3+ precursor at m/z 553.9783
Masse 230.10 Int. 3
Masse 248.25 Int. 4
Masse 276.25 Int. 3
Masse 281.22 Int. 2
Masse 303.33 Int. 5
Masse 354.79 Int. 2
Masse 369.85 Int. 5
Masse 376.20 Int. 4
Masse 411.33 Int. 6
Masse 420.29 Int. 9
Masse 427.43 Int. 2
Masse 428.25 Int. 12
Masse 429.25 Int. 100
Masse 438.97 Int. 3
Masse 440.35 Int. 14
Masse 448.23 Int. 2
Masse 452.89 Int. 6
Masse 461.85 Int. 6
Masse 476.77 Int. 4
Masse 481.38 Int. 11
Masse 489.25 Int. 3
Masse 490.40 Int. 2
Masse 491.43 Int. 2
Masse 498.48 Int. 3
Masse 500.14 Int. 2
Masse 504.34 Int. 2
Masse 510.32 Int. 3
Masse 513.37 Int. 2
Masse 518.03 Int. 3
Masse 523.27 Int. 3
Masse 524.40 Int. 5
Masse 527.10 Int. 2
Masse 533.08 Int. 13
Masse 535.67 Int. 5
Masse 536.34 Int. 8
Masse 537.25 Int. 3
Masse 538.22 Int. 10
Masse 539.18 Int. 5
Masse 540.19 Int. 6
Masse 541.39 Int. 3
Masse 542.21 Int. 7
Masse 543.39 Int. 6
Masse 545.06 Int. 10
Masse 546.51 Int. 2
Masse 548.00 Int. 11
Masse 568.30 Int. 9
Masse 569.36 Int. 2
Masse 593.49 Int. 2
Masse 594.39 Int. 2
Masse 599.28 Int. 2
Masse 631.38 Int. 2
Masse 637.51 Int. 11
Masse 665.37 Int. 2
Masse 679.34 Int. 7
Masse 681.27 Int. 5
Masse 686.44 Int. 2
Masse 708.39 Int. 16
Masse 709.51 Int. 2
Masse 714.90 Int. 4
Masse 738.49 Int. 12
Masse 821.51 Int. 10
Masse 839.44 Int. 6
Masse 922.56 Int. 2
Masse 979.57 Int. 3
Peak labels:
- 303.33: y3
- 440.35: y4
- 568.30: y5
- 738.49: y7
- 369.85: y7++
- 839.44: y8
- 420.29: y8++
- 524.40: b2
- 637.51: b3
- 708.39: b4
- 821.51: b5
- 922.56: b6
- 979.57: b7
- 714.90: b11++
- 481.38: b7-H2O++
- 548.00: precursor-H2O+++
- 569.36: y5 iso1
- 709.51: b4 iso1
Peptide matches:
* [+229.1629]-MYIALTGLQHAGR: 0.99
Theoretical neutral mass: 1658.9129 Da
Explained intensity: 32%
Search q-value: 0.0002
Taxon: Homo sapiens
Observed mass: 1658.913 Da

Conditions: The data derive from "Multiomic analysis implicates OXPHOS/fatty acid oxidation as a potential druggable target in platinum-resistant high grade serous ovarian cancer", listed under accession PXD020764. Organism: Homo sapiens. The sample: material: cells; health: high grade serous ovarian cancer; extract: acetyl-lysine peptide enrichment (acetylome); multiplexed conditions: cell line pairs (platinum-sensitive and resistant), carboplatin 8 h, 24 h or vehicle, plus bridge channel. Peptides were produced with trypsin as the protease. Fragmentation was carried out by CID, with Orbitrap Fusion as the instrument. Low-resolution MS/MS; allow 0.5 m/z on fragment masses.